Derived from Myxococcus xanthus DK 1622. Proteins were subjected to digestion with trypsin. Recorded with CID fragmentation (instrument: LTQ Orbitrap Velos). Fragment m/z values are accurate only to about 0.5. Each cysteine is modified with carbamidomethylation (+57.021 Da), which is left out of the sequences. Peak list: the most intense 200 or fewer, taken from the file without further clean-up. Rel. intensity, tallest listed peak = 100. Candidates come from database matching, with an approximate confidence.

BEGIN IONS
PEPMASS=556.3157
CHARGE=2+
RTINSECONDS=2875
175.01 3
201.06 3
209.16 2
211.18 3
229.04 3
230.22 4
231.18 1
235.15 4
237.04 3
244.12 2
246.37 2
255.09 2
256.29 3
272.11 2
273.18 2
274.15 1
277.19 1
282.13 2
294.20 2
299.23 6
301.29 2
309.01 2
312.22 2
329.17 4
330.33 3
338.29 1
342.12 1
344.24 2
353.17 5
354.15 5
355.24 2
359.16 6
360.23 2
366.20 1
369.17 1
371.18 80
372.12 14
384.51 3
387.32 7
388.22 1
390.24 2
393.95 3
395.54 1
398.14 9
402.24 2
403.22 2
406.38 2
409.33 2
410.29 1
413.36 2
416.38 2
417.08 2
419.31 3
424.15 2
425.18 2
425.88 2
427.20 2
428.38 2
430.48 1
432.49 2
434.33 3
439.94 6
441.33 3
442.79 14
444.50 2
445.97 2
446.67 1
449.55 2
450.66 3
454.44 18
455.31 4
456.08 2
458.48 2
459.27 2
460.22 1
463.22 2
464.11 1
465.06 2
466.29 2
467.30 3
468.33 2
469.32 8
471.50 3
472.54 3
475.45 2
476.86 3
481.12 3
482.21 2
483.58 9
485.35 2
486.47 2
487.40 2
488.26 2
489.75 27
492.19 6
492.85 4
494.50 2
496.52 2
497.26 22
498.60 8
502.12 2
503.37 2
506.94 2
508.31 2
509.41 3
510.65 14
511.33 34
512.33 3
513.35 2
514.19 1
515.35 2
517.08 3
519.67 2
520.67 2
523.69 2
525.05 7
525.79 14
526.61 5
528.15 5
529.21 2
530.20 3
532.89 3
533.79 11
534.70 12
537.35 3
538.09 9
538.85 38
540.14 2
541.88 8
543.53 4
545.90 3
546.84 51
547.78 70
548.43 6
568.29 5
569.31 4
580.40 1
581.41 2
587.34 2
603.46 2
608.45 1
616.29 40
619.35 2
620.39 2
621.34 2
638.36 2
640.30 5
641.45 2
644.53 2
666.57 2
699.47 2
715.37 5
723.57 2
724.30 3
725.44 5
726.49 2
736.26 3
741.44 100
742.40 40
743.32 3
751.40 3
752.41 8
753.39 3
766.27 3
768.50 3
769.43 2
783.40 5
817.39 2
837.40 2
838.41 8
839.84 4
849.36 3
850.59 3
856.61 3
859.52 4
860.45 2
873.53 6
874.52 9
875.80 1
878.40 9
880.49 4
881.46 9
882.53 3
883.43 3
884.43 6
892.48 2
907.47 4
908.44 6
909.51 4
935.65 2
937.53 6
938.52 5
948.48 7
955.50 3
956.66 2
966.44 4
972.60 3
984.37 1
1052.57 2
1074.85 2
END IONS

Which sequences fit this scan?
#1 RVDPAGELVR (0.98)

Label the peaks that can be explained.
y1 (175.01), y3 (387.32), y7 (741.44), y9 (955.50), b3 (371.18), b7 (725.44), b3-H2O (353.17), b3-NH3 (354.15), b9(2+) or y9-H2O(2+) (469.32), prec-H2O(2+) (547.78), b3-NH3+i (355.24), b3+i (372.12), y3+i (388.22), b7+i (726.49), y7+i (742.40), y9+i (956.66)

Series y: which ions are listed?
y1, y3, y7 and y9.

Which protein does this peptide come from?
ATP-dependent 6-phosphofructokinase (pfkA, Q1D577), residues 341 to 350.

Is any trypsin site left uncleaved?
The peptide has 1, after R1.